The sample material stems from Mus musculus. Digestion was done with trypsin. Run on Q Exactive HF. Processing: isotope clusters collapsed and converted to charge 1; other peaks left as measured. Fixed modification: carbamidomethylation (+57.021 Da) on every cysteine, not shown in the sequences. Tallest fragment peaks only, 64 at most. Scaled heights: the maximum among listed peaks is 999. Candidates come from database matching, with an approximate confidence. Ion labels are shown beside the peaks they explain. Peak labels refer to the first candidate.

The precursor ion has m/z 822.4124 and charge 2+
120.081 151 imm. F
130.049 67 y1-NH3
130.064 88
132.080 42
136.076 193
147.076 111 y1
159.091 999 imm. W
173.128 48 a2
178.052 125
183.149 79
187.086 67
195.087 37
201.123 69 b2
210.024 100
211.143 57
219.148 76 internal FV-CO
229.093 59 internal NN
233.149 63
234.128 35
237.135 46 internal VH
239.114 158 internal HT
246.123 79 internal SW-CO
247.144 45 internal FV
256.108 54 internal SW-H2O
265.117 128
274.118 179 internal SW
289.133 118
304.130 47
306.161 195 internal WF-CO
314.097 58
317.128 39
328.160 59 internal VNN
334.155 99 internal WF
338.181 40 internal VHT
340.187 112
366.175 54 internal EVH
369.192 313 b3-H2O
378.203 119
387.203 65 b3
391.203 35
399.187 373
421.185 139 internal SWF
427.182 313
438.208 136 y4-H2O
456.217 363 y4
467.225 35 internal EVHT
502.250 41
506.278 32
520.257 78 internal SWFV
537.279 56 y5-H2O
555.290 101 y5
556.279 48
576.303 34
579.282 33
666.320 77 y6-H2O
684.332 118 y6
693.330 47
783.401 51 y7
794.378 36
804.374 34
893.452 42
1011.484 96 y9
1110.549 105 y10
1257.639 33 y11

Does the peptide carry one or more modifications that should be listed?
No modifications to list.

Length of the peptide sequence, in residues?
14 residues long.

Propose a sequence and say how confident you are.
* ISWFVNNVEVHTAQ - near certain, 99%